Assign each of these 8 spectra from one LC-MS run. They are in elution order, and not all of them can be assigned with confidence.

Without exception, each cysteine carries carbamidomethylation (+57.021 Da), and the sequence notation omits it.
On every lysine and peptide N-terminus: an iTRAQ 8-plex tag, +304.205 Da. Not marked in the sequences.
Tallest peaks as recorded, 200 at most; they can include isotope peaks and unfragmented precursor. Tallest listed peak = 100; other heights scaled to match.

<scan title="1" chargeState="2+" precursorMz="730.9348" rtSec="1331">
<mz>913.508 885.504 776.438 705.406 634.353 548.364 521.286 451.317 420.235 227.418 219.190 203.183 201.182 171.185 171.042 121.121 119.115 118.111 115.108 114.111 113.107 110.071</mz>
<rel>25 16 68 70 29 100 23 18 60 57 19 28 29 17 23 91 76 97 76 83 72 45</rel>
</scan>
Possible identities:
* DTLAAHPK | 0.95
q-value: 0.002; Residues the ladder does not order: L3-A4
Marked peaks: H immonium = 110.071, tag reporter = 113.107, tag reporter = 114.111, tag reporter = 115.108, tag reporter = 118.111, tag reporter = 119.115, tag reporter = 121.121, b1 = 420.235, y1 = 451.317, b2 = 521.286, y2 = 548.364, b4 = 705.406, b5 = 776.438, a6 = 885.504, b6 = 913.508

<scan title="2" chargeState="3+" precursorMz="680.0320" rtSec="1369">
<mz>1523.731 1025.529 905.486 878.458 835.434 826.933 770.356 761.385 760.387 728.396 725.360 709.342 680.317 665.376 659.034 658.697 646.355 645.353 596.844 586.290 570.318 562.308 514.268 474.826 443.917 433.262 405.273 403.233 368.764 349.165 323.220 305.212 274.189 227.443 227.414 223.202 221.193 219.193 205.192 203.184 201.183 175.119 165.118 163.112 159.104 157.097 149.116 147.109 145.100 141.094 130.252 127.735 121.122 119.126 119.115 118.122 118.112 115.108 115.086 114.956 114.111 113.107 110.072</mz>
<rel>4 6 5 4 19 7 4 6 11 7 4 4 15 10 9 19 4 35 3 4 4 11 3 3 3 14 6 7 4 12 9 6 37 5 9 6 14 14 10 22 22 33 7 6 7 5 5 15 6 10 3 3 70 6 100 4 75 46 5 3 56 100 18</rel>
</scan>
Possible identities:
* QEM(+15.99)HKDLEEVR | 0.95
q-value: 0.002; Residues the ladder does not order: Q1-E2, L7-E8
Marked peaks: H immonium = 110.072, tag reporter = 113.107, tag reporter = 114.111, tag reporter = 115.108, tag reporter = 118.112, tag reporter = 118.122, tag reporter = 119.115, tag reporter = 121.122, y1 = 175.119, y2 = 274.189, whole tag = 305.212, y3 = 403.233, a1 = 405.273, y8^3+ = 443.917, y4-H2O = 514.268, b2 = 562.308, y7^2+ = 596.844, y5 = 645.353, y5 iso1 = 646.355, p-CH4SO^3+ = 658.697, p-CH4SO^3+ iso1 = 659.034, y8^2+ = 665.376, b3 = 709.342, y6 = 760.387, y6 iso1 = 761.385

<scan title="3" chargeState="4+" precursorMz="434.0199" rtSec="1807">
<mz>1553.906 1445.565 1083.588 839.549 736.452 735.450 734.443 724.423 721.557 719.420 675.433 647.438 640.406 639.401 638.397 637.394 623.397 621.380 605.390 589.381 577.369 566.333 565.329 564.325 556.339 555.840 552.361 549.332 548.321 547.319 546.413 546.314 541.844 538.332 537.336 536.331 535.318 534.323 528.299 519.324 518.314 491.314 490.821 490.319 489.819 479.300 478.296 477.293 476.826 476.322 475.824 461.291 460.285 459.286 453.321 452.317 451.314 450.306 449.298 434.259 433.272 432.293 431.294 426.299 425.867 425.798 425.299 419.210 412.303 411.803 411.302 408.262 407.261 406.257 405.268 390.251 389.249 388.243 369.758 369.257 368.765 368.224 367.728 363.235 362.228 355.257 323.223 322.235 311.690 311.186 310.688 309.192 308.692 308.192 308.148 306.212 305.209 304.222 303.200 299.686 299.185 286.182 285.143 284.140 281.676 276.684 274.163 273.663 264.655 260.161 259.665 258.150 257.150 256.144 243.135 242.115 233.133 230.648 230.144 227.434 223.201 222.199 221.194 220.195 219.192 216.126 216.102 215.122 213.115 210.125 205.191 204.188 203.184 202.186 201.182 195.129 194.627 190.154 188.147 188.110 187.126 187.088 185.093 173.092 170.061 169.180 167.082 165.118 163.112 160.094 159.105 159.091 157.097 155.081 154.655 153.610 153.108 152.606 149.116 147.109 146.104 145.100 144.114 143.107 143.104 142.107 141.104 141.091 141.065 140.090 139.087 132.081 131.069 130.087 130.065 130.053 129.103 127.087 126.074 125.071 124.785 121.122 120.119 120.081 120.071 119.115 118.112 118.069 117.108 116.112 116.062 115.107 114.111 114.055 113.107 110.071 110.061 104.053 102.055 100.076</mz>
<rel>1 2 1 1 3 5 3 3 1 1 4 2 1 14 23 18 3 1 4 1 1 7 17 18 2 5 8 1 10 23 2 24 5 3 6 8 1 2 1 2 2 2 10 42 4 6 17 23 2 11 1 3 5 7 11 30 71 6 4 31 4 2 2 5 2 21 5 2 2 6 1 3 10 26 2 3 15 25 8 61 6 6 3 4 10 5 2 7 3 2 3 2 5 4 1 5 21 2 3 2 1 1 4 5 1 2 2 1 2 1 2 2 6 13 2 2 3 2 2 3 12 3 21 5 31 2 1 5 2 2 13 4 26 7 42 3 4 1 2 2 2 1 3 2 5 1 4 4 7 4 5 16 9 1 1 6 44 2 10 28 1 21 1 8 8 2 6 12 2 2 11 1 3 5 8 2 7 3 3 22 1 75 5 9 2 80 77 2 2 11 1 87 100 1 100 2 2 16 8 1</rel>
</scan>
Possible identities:
* KLEMATK | 0.80
Marked peaks: E immonium = 102.055, M immonium = 104.053, tag reporter = 113.107, tag reporter = 114.111, tag reporter = 115.107, tag reporter = 116.112, tag reporter = 117.108, tag reporter = 118.112, tag reporter = 119.115, tag reporter = 120.119, tag reporter = 121.122, y2^2+ = 276.684, y3-H2O^2+ = 303.200, whole tag = 305.209, whole tag iso1 = 306.212, b1^2+ = 369.257, b1^2+ iso1 = 369.758, b2^2+ = 425.798, b2^2+ iso1 = 426.299, y1 = 451.314, y1 iso1 = 452.317, y1 iso2 = 453.321, b3^2+ = 490.319, b3^2+ iso1 = 490.821, y2 = 552.361, b4^2+ = 555.840, b4^2+ iso1 = 556.339, y3-H2O = 605.390, y3 = 623.397

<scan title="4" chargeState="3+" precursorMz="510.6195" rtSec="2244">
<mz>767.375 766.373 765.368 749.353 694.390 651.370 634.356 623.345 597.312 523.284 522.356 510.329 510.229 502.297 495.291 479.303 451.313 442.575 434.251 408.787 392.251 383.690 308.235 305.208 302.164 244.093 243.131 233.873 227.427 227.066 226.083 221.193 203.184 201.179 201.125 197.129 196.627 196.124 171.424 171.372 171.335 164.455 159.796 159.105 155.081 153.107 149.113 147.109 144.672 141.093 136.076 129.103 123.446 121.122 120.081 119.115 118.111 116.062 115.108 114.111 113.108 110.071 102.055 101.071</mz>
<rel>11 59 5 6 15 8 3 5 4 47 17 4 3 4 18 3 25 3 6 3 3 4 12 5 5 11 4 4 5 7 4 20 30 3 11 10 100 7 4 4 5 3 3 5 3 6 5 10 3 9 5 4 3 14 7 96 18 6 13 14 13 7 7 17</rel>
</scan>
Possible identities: unidentified

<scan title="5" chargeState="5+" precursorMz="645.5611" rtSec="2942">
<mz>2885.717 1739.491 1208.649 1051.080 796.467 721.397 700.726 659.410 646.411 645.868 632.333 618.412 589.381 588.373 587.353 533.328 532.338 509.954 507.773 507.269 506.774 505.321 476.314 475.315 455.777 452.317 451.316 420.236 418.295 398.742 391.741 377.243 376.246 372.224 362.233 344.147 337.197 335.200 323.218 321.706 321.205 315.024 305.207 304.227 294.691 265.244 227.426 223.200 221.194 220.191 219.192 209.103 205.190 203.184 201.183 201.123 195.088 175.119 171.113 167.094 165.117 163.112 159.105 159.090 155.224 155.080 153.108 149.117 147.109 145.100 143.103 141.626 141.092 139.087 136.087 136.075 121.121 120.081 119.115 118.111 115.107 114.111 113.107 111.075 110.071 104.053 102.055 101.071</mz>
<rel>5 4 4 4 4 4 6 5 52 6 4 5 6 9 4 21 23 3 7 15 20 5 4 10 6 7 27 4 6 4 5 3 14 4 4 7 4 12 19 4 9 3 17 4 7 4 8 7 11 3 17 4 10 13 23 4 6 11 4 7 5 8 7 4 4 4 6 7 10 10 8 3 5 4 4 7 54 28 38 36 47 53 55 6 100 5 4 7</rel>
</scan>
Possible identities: not identified

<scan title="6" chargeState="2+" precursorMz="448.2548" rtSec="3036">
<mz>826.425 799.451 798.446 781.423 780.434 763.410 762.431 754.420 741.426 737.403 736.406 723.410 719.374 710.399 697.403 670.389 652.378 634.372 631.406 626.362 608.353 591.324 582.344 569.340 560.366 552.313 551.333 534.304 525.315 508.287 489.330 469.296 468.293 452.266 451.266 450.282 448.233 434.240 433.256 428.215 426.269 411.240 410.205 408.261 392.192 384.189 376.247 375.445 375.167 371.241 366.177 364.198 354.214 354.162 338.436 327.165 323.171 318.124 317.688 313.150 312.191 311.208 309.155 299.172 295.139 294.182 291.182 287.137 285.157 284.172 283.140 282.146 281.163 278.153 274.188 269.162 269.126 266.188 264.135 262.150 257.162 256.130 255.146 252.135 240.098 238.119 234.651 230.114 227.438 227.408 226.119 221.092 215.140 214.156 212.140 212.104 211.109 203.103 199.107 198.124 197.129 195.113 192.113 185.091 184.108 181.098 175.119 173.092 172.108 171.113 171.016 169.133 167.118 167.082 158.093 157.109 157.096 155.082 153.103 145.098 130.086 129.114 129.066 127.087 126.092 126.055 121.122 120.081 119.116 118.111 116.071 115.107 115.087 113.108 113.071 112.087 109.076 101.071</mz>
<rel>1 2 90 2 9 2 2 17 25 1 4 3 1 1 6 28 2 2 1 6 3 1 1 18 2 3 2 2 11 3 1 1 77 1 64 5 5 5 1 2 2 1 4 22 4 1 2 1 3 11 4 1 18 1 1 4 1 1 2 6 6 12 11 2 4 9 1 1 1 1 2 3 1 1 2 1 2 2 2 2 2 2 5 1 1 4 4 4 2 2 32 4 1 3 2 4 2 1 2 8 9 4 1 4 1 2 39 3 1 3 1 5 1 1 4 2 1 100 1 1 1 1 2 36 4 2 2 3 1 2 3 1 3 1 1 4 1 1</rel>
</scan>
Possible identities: unassigned

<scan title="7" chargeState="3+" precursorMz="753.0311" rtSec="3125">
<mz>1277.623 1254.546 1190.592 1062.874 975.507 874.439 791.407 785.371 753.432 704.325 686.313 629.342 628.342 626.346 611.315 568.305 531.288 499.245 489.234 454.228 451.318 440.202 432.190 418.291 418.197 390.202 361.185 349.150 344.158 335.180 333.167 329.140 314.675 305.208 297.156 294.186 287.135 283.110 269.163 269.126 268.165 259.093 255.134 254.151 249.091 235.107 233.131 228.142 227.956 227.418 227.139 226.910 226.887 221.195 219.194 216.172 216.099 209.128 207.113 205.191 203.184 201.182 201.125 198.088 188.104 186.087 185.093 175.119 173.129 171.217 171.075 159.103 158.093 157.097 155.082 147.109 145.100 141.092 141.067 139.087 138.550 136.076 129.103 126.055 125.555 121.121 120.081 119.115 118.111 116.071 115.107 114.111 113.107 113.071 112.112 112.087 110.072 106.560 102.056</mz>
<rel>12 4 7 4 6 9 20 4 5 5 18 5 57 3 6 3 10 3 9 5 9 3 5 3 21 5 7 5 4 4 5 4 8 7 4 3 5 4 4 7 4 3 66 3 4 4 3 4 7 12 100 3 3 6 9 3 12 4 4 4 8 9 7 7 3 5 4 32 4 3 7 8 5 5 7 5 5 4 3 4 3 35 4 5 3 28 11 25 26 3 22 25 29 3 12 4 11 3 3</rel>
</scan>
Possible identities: not identified

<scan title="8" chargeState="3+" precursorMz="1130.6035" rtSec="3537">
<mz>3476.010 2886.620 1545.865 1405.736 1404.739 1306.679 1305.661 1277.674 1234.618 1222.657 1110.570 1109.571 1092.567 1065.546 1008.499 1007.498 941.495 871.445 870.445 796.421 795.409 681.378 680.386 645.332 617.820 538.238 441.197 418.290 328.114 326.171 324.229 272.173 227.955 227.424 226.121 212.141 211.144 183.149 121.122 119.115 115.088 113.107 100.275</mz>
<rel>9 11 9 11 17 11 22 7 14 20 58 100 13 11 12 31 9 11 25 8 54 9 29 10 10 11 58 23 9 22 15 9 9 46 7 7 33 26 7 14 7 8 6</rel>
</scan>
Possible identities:
* LFDDPDLGGAVPLDDPLLLPAAPQSGGATPR | 0.90
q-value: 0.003; Residues the ladder does not order: F2-D3, P5-D6, L7-G9, P12-D15, P16-L18, P20-A21, P23-Q24, S25-T29, P30-R31
Marked peaks: tag reporter = 113.107, tag reporter = 119.115, tag reporter = 121.122, internal-PL-CO = 183.149, internal-PL = 211.144, internal-PQ = 226.121, y2 = 272.173, internal-PLL = 324.229, internal-PDL = 326.171, internal-DDP = 328.114, b1 = 418.290, internal-DPDL = 441.197, y7 = 645.332, b3 = 680.386, b4 = 795.409, y9 = 870.445, y9 iso1 = 871.445, y10 = 941.495, b6 = 1007.498, b6 iso1 = 1008.499, y12 = 1109.571, y12 iso1 = 1110.570, y13 = 1222.657, b9 = 1234.618, a10 = 1277.674, b10 = 1305.661, b11 = 1404.739, b11 iso1 = 1405.736, y16 = 1545.865

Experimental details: Species: Capra hircus. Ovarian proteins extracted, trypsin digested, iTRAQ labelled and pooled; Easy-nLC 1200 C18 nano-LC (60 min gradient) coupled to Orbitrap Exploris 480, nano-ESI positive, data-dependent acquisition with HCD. The sample: strain: Anhui white goat; material: ovary; itraq mix: prepubertal and pubertal ovaries. The sample was digested using trypsin.